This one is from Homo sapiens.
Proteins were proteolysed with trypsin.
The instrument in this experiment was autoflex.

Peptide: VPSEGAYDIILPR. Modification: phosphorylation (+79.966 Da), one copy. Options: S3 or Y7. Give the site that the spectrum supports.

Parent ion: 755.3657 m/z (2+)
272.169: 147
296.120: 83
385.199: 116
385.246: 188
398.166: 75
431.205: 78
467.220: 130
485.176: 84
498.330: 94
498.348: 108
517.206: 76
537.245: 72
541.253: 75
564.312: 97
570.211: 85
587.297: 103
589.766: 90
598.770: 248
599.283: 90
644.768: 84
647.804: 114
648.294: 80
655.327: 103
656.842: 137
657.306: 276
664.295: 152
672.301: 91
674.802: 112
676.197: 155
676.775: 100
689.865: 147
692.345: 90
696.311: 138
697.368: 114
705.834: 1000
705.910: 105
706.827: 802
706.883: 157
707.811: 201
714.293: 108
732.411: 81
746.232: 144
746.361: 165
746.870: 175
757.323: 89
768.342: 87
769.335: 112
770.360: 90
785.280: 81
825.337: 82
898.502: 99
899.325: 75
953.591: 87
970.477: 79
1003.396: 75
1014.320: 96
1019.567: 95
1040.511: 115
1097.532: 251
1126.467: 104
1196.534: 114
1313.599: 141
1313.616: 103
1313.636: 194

Judged by b6+ at 541.253, y8+ at 1040.511 and y9+ at 1097.532, the fit is to Y7 and not to S3. VPSEGAY(+79.97)DIILPR, modified at Y7.

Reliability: almost certain
Assigned peaks:
y2+: 272.169
y4+: 498.330
b6+: 541.253
y11-H2O++: 648.294
y11++: 657.306
y12++: 705.834
precursor-H2O++: 746.361
b8+: 899.325
y8+: 1040.511
y9+: 1097.532
y11+: 1313.616